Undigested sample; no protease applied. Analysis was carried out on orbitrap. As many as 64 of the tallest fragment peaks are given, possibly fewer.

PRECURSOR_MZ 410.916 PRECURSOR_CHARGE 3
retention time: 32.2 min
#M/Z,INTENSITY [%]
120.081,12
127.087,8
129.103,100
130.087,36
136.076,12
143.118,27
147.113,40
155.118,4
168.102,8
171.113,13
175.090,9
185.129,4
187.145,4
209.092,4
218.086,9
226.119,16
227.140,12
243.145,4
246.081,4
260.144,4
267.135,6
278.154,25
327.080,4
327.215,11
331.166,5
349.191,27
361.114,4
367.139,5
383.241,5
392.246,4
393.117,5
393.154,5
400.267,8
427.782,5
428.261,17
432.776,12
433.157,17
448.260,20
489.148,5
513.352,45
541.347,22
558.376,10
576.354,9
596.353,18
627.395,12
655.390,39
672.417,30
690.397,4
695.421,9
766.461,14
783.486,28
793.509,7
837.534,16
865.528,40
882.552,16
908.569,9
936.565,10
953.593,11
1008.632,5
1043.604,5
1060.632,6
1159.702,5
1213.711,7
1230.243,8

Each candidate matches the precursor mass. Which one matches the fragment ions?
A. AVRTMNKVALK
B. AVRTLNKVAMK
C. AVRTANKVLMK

Option: B; peptide: AVRTLNKVAMK. Matched fragment ions of the b and y series: 6 for A, 17 for B and 8 for C.

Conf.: 99%
Ion assignments:
129.103,y(1)-H2O
130.087,y(1)-NH3
143.118,a(2)
147.113,y(1)
171.113,b(2)
243.145,internal-NK
260.144,y(2)-H2O
278.154,y(2)
327.215,b(3)
349.191,y(3)
383.241,b(7)-H2O^2+
392.246,b(7)^2+
400.267,a(4)
428.261,b(4)
432.776,b(8)-H2O^2+
448.260,y(4)
513.352,a(5)
541.347,b(5)
576.354,y(5)
627.395,a(6)
655.390,b(6)
690.397,y(6)
766.461,b(7)-NH3
783.486,b(7)
865.528,b(8)-NH3
882.552,b(8)
936.565,b(9)-NH3
953.593,b(9)
1043.604,y(9)-NH3
1060.632,y(9)
1159.702,y(10)